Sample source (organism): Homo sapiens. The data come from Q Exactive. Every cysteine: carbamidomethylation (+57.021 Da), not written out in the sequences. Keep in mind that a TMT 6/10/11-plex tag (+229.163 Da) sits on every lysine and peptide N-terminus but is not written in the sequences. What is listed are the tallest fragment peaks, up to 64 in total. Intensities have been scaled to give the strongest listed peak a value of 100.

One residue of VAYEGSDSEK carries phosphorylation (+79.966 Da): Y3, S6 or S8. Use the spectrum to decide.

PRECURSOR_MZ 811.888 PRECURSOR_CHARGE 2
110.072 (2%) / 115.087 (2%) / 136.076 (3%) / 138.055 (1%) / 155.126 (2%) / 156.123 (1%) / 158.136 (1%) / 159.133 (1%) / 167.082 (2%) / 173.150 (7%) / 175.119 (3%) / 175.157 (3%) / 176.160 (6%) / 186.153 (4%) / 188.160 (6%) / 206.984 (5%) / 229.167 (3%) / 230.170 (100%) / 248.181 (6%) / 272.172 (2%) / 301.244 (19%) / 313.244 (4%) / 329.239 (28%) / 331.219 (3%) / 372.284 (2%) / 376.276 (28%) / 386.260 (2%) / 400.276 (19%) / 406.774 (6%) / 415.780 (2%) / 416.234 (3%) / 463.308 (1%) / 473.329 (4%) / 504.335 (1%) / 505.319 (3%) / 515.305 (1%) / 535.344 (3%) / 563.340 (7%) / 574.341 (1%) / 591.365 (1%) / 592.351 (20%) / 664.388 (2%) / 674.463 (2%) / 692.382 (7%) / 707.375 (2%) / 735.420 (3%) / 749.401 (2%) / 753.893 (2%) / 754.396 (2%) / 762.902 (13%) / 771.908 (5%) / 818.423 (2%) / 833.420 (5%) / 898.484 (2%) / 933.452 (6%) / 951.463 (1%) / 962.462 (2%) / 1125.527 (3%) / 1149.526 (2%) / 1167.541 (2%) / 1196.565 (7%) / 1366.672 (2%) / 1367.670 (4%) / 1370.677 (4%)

The site is S6, and the peptide is written VAYEGS[Phospho]DSEK. The ion evidence from y3 at 592.351 and y4 at 707.375 matches a modified S6 and not a modification on S8. The signal assigned to b3 at 563.340, b4 at 692.382 and b5 at 749.401 is compatible with S6 and not with Y3.

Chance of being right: 99%
Explained peaks: [(376.276, "y1"), (505.319, "y2"), (592.351, "y3"), (707.375, "y4"), (329.239, "b1"), (400.276, "b2"), (563.340, "b3"), (692.382, "b4"), (749.401, "b5"), (574.341, "y3-H2O"), (833.420, "y6-H3PO4"), (962.462, "y7-H3PO4"), (1125.527, "y8-H3PO4"), (1196.565, "y9-H3PO4"), (818.423, "b6-H3PO4"), (933.452, "b7-H3PO4"), (1149.526, "b9-H3PO4"), (301.244, "a1"), (372.284, "a2"), (535.344, "a3"), (664.388, "a4"), (762.902, "precursor-H3PO4 2+"), (136.076, "Imm-Y"), (230.170, "whole tag")]